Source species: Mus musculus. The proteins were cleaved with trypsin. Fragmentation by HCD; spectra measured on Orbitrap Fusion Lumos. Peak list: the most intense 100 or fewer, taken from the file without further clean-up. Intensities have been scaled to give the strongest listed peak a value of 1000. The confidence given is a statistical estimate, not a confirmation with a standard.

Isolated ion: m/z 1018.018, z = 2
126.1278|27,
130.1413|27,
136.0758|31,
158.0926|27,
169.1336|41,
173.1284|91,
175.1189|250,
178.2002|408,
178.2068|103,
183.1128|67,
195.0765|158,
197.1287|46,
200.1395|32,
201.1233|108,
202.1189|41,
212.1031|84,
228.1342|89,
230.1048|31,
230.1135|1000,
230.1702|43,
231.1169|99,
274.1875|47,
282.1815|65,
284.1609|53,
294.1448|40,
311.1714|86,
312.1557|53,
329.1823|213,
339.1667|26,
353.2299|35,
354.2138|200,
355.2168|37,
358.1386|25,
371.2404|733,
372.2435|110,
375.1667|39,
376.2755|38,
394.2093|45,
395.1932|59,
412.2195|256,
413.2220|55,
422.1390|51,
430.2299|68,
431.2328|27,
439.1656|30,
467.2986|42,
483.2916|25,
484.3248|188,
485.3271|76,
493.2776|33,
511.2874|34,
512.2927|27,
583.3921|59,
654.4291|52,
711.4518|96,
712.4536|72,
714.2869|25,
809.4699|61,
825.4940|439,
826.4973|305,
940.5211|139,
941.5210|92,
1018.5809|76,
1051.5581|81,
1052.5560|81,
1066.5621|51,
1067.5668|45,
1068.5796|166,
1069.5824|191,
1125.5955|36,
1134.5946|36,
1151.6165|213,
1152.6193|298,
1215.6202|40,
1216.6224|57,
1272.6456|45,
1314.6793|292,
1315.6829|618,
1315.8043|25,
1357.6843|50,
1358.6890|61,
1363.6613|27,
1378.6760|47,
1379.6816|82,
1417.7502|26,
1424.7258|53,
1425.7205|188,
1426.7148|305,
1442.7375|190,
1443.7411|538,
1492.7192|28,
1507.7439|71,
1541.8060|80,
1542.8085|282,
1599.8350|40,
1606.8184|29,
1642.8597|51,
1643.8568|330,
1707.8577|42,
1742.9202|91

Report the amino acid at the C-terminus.
R (arginine).

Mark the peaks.
175.1189 [y1], 274.1875 [y2], 371.2404 [y3], 484.3248 [y4], 583.3921 [y5], 654.4291 [y6], 711.4518 [y7], 825.4940 [y8], 940.5211 [y9], 1068.5796 [y10], 1215.6202 [y11], 1378.6760 [y12], 230.1135 [b2], 329.1823 [b3], 430.2299 [b4], 158.0926 [y1-NH3], 353.2299 [y3-H2O], 354.2138 [y3-NH3], 467.2986 [y4-NH3], 1051.5581 [y10-NH3], 1151.6165 [y11-CH4SO], 1314.6793 [y12-CH4SO], 1442.7375 [y13-CH4SO], 1541.8060 [y14-CH4SO], 1642.8597 [y15-CH4SO], 212.1031 [b2-H2O], 311.1714 [b3-H2O], 312.1557 [b3-NH3], 412.2195 [b4-H2O], 511.2874 [b5-H2O], 202.1189 [a2], 169.1336 [int(PV-CO)], 173.1284 [int(VT-CO)], 183.1128 [int(VT-H2O)], 197.1287 [int(PV)], 200.1395 [int(QV-CO)], 201.1233 [int(VT)], 228.1342 [int(QV)], 358.1386 [int(QDN)], 439.1656 [int(QYM[Oxidation])], 136.0758 [Imm-Y], 126.1278 [reporter ion], 130.1413 [reporter ion], 231.1169 [b2 isotope], 355.2168 [y3-NH3 isotope], 372.2435 [y3 isotope], 413.2220 [b4-H2O isotope], 431.2328 [b4 isotope], 485.3271 [y4 isotope], 712.4536 [y7 isotope], 826.4973 [y8 isotope], 941.5210 [y9 isotope], 1052.5560 [y10-NH3 isotope], 1069.5824 [y10 isotope], 1152.6193 [y11-CH4SO isotope], 1216.6224 [y11 isotope]

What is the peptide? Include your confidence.
TQVTVQYM[Oxidation]QDNGAVIPVR 0.99

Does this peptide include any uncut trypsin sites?
Zero missed sites.